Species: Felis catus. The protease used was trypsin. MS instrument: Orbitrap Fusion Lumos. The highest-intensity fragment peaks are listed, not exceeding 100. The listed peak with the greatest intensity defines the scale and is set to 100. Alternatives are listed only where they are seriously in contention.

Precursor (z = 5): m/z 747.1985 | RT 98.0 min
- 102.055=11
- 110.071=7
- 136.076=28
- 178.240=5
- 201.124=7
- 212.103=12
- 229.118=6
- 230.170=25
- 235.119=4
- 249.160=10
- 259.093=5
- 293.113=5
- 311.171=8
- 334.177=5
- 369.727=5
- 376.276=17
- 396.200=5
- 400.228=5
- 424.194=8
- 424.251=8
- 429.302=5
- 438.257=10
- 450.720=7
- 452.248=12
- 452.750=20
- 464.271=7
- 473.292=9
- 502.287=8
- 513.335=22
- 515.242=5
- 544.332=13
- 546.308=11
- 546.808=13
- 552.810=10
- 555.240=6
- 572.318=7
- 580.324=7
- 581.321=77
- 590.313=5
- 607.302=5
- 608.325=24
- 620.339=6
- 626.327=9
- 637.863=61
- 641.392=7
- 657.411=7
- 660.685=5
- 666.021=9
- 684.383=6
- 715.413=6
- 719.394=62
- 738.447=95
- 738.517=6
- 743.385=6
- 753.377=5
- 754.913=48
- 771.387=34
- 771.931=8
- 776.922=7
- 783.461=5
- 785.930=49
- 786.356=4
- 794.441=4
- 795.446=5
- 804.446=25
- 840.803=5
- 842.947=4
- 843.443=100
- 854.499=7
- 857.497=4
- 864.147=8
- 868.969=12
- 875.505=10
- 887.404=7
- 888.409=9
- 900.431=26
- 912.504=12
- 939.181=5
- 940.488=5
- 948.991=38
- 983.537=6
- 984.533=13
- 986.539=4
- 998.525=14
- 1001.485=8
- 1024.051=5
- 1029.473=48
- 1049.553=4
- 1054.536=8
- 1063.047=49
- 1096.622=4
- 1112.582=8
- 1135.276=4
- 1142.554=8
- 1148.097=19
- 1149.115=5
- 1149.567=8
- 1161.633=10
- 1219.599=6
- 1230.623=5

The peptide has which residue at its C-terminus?
Lysine, K.

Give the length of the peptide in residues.
27 residues in total.

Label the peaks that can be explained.
- 376.276: y1
- 513.335: y2
- 641.392: y3
- 738.447: y4
- 369.727: y4(2+)
- 875.505: y5
- 438.257: y5(2+)
- 502.287: y6(2+)
- 552.810: y7(2+)
- 1161.633: y8
- 581.321: y8(2+)
- 637.863: y9(2+)
- 719.394: y10(2+)
- 754.913: y11(2+)
- 804.446: y12(2+)
- 868.969: y13(2+)
- 1024.051: y16(2+)
- 864.147: y19(3+)
- 464.271: b2
- 608.325: b4
- 771.387: b5
- 900.431: b6
- 1029.473: b7
- 1142.554: b8
- 785.930: b10(2+)
- 843.443: b11(2+)
- 948.991: b13(2+)
- 998.525: b14(2+)
- 1063.047: b15(2+)
- 1112.582: b16(2+)
- 1148.097: b17(2+)
- 986.539: y6-NH3
- 572.318: y8-H2O(2+)
- 795.446: y12-H2O(2+)
- 590.313: b4-H2O
- 753.377: b5-H2O
- 776.922: b10-H2O(2+)
- 1054.536: b15-NH3(2+)
- 1001.485: a7
- 201.124: VE-CO internal
- 212.103: PN internal
- 229.118: VE internal
- 235.119: HP internal
- 259.093: EE internal
- 293.113: YE internal
- 311.171: PNV internal
- 334.177: VAY internal
- 424.194: GTQH internal
- 429.302: AK[+229.1629] internal
- 473.292: K[+229.1629]D internal
- 544.332: AK[+229.1629]D internal
- 657.411: LAK[+229.1629]D internal
- 684.383: K[+229.1629]DPN internal
- 102.055: immonium E
- 110.071: immonium H
- 136.076: immonium Y
- 230.170: cleaved tag

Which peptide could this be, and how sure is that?
[+229.1629]-AYGSYEELAK[+229.1629]DPNVEVAYIGTQHPQHK[+229.1629]
Conf.: confident, 99%
Not ruled out: nothing close
Likely interfering peptide: [+229.1629]-GHPLGETVAFLTC[+57.0215]PEPQR [z=3] - y3 400.228, b2 424.251, y5 626.327, y6 786.356, y7 887.404